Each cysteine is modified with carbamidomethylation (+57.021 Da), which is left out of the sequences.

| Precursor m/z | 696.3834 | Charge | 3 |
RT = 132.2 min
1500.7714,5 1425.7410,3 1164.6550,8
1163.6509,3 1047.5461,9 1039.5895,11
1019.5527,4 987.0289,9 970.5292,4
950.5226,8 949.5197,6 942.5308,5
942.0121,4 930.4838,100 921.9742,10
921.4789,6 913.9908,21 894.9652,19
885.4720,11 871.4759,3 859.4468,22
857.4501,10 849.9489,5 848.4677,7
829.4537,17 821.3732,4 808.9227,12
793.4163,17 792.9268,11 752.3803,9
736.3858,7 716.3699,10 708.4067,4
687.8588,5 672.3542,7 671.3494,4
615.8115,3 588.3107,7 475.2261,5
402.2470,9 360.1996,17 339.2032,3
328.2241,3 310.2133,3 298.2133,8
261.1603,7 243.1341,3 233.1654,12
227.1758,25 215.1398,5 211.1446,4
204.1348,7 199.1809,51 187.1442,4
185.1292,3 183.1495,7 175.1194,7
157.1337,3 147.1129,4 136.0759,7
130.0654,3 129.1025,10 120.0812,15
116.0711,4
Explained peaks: 175.1194 is y1, 402.2470 is y4, 615.8115 is y11²⁺, 672.3542 is y12²⁺, 736.3858 is y13²⁺, 792.9268 is y14²⁺, 857.4501 is y15²⁺, 913.9908 is y16²⁺, 970.5292 is y17²⁺, 261.1603 is b2, 233.1654 is a2, 120.0812 is F immonium
Call: FLLELQISNNRLEDAGVR - 90%
Modifications: none | Chemical formula: C91H151N27O29 | Precursor mass error: +5.4 ppm | Explained intensity: 18% | Cleavages seen: 9 of 17 | Order not shown by the fragments: S8-D14, A15-V17

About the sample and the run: organism=Homo sapiens. The data were collected using HCD fragmentation.